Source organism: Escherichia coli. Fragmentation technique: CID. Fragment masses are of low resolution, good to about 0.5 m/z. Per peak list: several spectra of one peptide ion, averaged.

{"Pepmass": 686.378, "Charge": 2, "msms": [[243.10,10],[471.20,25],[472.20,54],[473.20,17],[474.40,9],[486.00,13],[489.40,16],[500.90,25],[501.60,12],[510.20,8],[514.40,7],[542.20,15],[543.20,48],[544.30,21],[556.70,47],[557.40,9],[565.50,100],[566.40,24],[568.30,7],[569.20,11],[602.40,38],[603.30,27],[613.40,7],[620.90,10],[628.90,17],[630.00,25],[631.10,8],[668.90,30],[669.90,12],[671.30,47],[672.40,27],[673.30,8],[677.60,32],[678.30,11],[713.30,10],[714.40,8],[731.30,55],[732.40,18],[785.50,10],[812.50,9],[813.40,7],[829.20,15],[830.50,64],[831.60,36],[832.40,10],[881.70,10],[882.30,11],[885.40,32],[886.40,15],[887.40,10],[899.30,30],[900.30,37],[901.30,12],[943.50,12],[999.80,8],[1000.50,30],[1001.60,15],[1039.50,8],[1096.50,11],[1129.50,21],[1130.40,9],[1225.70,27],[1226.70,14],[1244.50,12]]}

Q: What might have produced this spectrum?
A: LEEGLVELRGEK
Conf.: 0.99
Alternatives: n/a

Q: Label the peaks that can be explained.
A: y10++ = 565.50, y7 = 830.50, y6 = 731.30, y8++ or y4-NH3 = 472.20, y5 = 602.40, y7 M+1 = 831.60, precursor-H2O++ = 677.60, y9 = 1000.50, b11 = 1225.70, y11++ = 630.00, y9++ = 500.90, y4-H2O = 471.20, y10 = 1129.50, y6 M+1 = 732.40, y4 = 489.40, b5 = 542.20, y9 M+1 = 1001.60, b11 M+1 = 1226.70, y8 = 943.50, b10 = 1096.50, y6-H2O = 713.30, b2 = 243.10, y10 M+1 = 1130.40, y7-H2O = 812.50, b9 = 1039.50, a5 = 514.40

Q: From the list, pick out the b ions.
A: b2, b5, b9, b10 and b11.

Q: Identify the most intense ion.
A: m/z 565.50 = y10++; the last 10 residues (EGLVELRGEK), charge 2+.

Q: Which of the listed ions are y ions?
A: y4, y5, y6, y7, y8, y9, y10 and y11.